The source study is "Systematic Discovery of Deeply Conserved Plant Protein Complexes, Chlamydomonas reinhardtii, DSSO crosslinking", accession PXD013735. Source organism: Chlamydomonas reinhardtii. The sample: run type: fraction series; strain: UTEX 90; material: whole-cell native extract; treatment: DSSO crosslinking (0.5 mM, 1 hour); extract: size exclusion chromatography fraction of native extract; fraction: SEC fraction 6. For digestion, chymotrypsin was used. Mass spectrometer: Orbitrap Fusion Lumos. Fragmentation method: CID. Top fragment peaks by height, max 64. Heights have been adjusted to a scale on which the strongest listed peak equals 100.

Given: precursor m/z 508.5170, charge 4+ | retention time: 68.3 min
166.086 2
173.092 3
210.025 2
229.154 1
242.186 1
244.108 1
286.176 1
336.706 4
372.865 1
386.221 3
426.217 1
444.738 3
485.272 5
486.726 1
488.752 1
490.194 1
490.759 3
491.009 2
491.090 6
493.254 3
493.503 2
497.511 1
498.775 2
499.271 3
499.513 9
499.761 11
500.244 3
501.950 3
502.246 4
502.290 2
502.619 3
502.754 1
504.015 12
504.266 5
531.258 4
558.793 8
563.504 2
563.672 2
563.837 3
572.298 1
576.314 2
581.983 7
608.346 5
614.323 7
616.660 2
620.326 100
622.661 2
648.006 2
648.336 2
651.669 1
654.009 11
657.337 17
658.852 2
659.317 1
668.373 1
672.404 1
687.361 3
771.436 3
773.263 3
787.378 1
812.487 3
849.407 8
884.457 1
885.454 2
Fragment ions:
166.09,y1 +F
444.74,y7(2+)
502.25,y8(2+) +D
558.79,y9(2+) +L
372.87,y9(3+)
658.85,y11(2+) +SL
687.36,y12(2+) +G
581.98,y15(3+) +EKI
620.33,y16(3+) +D
654.01,y17(3+) +T
490.76,y17(4+)
173.09,b2 +AT
572.30,b11(2+)
622.66,b17(3+)
504.02,precursor-H2O(4+)
504.27,precursor-NH3(4+)
242.19,internal-KI
491.01,y17(4+) 13C
Peptide call: ATDEKIGSLLDQSITRHF
Confidence in the match: 99%
Elemental formula: C88H143N25O30
Monoisotopic mass: 2030.0433 Da
Matched intensity: 54%
Bonds covered: 9 of 17
Measured neutral mass: 2030.039 Da
Residues whose order the peaks leave open: E4-I6, S8-L9, Q12-H17